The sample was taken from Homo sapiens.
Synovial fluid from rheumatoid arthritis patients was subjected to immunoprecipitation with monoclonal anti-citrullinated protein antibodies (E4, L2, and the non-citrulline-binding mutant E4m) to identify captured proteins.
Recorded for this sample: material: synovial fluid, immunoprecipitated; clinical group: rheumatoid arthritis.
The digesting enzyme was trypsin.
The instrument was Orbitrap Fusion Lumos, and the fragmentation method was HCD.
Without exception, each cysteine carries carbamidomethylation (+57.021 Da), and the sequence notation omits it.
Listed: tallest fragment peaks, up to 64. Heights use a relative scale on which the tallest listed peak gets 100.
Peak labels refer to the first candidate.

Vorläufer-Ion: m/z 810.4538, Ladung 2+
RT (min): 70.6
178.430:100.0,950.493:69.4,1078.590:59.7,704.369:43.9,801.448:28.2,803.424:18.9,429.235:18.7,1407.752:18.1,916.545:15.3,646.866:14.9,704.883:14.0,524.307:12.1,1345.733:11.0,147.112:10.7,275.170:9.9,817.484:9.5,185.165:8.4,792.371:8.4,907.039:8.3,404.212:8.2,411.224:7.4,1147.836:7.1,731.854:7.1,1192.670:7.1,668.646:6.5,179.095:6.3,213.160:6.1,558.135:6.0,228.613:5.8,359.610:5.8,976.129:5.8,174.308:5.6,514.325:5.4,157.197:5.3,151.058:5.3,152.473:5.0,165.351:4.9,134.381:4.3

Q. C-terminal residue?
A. That is lysine (K).

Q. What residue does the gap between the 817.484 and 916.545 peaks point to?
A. Observed difference: 99.061. Matching residue: valine (V). Residue mass: 99.068.

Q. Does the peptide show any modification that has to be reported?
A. None.

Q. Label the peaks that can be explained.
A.
y1 +K 147.112
y3 +GA 275.170
y4 +E 404.212
y7 +TQA 704.369
y8 +V 803.424
y9 +F 950.493
y10 +K 1078.590
y12++ +TL 646.866
y13 +D 1407.752
b2 +LV 213.160
b4 +DT 429.235
b7 +LKF 817.484
b8 +V 916.545
b12 1345.733
b4-H2O 411.224
b5-H2O 524.307
a2 185.165
prec-H2O++ 801.448

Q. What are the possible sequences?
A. LVDTLKFVTQAEGAK - 99%

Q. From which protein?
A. Apolipoprotein B-100 (APOB, P04114), residues 1029 to 1043.

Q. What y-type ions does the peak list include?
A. y1, y3, y4, y7, y8, y9, y10, y12 and y13.